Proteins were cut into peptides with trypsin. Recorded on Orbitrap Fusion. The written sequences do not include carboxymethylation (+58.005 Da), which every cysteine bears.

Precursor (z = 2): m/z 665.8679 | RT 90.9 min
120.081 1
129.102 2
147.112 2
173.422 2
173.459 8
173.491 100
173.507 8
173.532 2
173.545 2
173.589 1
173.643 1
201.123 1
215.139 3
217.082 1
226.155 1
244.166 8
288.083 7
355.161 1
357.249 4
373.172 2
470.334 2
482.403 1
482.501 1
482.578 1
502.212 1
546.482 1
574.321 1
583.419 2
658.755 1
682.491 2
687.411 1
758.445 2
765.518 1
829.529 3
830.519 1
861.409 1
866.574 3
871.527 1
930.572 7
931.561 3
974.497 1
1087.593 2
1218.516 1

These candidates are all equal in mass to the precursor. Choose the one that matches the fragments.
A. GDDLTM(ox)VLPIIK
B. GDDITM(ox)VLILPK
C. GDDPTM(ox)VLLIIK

Answer B: GDDITM(ox)VLILPK.

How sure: very high
Fragment annotation:
| m/z | ion |
|---|---|
| 244.166 | y2 |
| 930.572 | y8 |
| 288.083 | b3 |
| 357.249 | y3 |
| 829.529 | y7 |
| 866.574 | y8-CH4SO |
| 583.419 | y5 |
| 470.334 | y4 |
| 129.102 | y1-H2O |
| 682.491 | y6 |
| 147.112 | y1 |
| 974.497 | b9 |
| 861.409 | b8 |
| 502.212 | b5 |
| 226.155 | y2-H2O |